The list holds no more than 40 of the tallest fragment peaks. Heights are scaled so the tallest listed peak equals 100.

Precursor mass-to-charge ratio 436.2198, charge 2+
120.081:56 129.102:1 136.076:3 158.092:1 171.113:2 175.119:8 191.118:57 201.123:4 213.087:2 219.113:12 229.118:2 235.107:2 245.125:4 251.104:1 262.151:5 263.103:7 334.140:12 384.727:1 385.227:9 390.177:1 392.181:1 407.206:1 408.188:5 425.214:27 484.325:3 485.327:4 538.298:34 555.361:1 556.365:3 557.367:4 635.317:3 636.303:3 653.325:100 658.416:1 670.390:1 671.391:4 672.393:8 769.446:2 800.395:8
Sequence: AFDIYSR (confidence 99%)
Chemical formula: C40H58N10O12; Mass error: +1.7 ppm; Cleavages seen: 6 of 6; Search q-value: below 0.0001; Protein: ATP-dependent Clp protease proteolytic subunit (clpP, B2UQZ2); Protein positions: 30-36; Measured neutral mass: 870.425 Da; Order not fixed by the main ion series: none
Peak annotations: 175.12 y1, 262.15 y2, 425.21 y3, 538.30 y4, 653.33 y5, 800.40 y6, 219.11 b2, 334.14 b3, 158.09 y1-NH3, 245.13 y2-NH3, 407.21 y3-H2O, 408.19 y3-NH3, 635.32 y5-H2O, 636.30 y5-NH3, 191.12 a2, 201.12 internal DI-CO, 229.12 internal DI, 235.11 internal FD-CO, 251.10 internal YS, 263.10 internal FD, 392.18 internal DIY, 120.08 imm(F), 136.08 imm(Y)

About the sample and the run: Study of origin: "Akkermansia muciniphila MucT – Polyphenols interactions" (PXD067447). Taxonomy: Akkermansia muciniphila ATCC BAA-835. Recorded for this sample: strain: MucT (ATCC BAA-835); material: cells; medium: basal medium; treatment: vehicle control; time: 12 h. The proteins were cleaved with trypsin. Fragmentation by HCD; spectra measured on Orbitrap Exploris 480.